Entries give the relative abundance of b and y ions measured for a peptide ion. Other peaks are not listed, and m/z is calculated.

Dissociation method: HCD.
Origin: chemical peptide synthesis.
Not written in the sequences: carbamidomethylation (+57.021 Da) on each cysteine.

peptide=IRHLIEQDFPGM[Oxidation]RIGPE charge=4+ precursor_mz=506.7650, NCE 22
148.060 2 y1
245.113 8 y2
302.135 5 y3
317.213 1 b5^2+
335.854 2 b8^3+
381.735 2 b6^2+
415.219 2 y4
436.235 1 b11^3+
436.718 49 y8^2+
445.764 7 b7^2+
503.277 100 b8^2+
510.253 2 y9^2+
520.335 2 b4
537.280 6 b13^3+
571.320 4 y5
574.975 6 b14^3+
576.812 35 b9^2+
593.982 19 b15^3+
633.419 3 b5
653.849 3 b11^2+
718.355 5 y6
762.462 1 b6
775.377 11 y7
872.429 14 y8
1005.548 3 b8

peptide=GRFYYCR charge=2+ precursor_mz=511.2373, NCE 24
175.119 53 y1
214.130 42 b2
335.150 9 y2
344.166 19 b5^2+
361.198 6 b3
404.676 8 y5^2+
424.181 12 b6^2+
482.727 8 y6^2+
498.213 30 y3
524.262 18 b4
661.276 35 y4
687.325 47 b5
808.345 100 y5
847.356 54 b6

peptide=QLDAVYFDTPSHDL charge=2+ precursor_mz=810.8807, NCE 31
132.102 3 y1
242.150 26 b2
357.177 23 b3
384.188 41 y3
428.214 30 b4
471.220 11 y4
527.282 11 b5
568.273 100 y5
669.320 49 y6
690.346 3 b6
784.347 27 y7
931.416 45 y8
1094.479 86 y9
1193.547 18 y10
1264.584 12 y11
1379.611 22 y12

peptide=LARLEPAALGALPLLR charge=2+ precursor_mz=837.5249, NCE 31
175.119 33 y1
185.128 3 b2
288.203 3 y2
341.230 20 b3
496.798 11 b10^2+
498.340 13 y4
532.317 9 b11^2+
583.356 53 b5
588.859 3 b12^2+
739.482 12 y7
745.464 4 y14^2+
852.567 7 y8
923.604 5 y9
1063.626 12 b11
1091.693 100 y11
1176.710 34 b12
1220.736 16 y12
1333.820 15 y13
1386.847 4 b14
1499.931 11 b15

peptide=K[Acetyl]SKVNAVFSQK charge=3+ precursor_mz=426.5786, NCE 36
147.113 30 y1
255.140 2 y4^2+
258.145 75 b2
275.171 27 y2
300.179 4 b5^2+
304.674 5 y5^2+
335.698 8 b6^2+
362.203 71 y3
386.240 14 b3
485.308 25 b4
509.272 100 y4
599.351 23 b5
608.340 19 y5
670.388 58 b6
679.377 7 y6
769.457 6 b7
793.420 5 y7
892.489 4 y8

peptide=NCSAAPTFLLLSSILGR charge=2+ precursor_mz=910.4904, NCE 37
175.119 23 y1
232.140 6 y2
275.081 38 b2
362.113 10 b3
433.150 7 b4
545.341 7 y5
632.373 11 y6
745.457 7 y7
858.541 7 y8
971.625 13 y9
1219.741 8 y11
1316.794 100 y12
1387.831 19 y13
1458.868 10 y14
1545.900 14 y15